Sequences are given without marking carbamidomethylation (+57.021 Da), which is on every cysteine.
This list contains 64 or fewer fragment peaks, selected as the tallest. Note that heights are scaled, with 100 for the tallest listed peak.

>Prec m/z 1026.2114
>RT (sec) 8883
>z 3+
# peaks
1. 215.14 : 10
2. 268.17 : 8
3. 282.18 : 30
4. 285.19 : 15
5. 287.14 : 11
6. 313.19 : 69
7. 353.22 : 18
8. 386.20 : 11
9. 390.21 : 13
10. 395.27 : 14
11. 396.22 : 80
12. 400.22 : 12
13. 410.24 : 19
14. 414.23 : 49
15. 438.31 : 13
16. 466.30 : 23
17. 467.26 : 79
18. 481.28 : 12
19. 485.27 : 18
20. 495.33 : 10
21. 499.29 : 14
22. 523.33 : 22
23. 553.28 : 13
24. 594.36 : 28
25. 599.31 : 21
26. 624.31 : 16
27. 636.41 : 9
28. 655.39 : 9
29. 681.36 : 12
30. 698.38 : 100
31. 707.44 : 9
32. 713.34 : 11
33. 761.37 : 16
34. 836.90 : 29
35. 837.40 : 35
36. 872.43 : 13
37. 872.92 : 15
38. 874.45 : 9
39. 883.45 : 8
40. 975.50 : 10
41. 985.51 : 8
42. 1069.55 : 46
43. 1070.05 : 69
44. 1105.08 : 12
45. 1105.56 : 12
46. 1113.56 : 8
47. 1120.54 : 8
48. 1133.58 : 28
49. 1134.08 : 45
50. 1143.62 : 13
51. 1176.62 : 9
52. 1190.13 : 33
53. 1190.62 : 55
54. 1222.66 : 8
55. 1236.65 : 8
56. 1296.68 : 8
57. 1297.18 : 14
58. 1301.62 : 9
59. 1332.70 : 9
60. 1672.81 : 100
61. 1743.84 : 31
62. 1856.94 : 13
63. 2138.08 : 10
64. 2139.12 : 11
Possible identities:
- (carb)-GVLTANVLGAPALLAPGQFMHTLHAYGWK, highly likely
PTMs: carbamylation on the N-terminus
Elemental formula: C143H218N38O36S
Calculated mass: 3075.6117 Da
Bond coverage: 18 of 28
Protein: Lipoxygenase domain-containing protein (NEMVEDRAFT_v1g248632, A7T2W5)
Protein positions: 39-67
Taxon: Nematostella vectensis
Precursor neutral mass: 3075.612 Da
Annotation: 1672.81 y14 | 698.38 b7 | 396.22 b4-H2O | 467.26 b5-H2O | 313.19 b3 | 1070.05 y19 2+ M+1 | 1190.62 y22 2+ M+1 | 414.23 b4 | 1069.55 y19 2+ | 1134.08 y21 2+ M+1 | 837.40 y14 2+ M+1 | 1190.13 y22 2+ | 1743.84 y15 | 282.18 internal PAL | 836.90 y14 2+ | 1133.58 y21 2+ | 466.30 internal PALLA | 599.31 b6 | 485.27 b5 | 353.22 internal APAL | 624.31 y5 | 761.37 y6 | 872.92 y15 2+ M+1 | 285.19 a3 | 1297.18 y24 2+ M+1 | 395.27 internal PALL | 1856.94 y16 | 553.28 y4 | 872.43 y15 2+ | 390.21 y3 | 1105.08 y20 2+ | 681.36 b7-NH3 | 400.22 internal LTAN | 386.20 internal TANV | 287.14 internal TAN | 215.14 internal LT | 975.50 y8 | 2138.08 y19 | 874.45 y7 | 1296.68 y24 2+ | 985.51 y17 2+

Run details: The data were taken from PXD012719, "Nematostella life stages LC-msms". Species sampled: Nematostella vectensis. The digest was prepared with trypsin. Note that the data were acquired on Q Exactive with HCD fragmentation.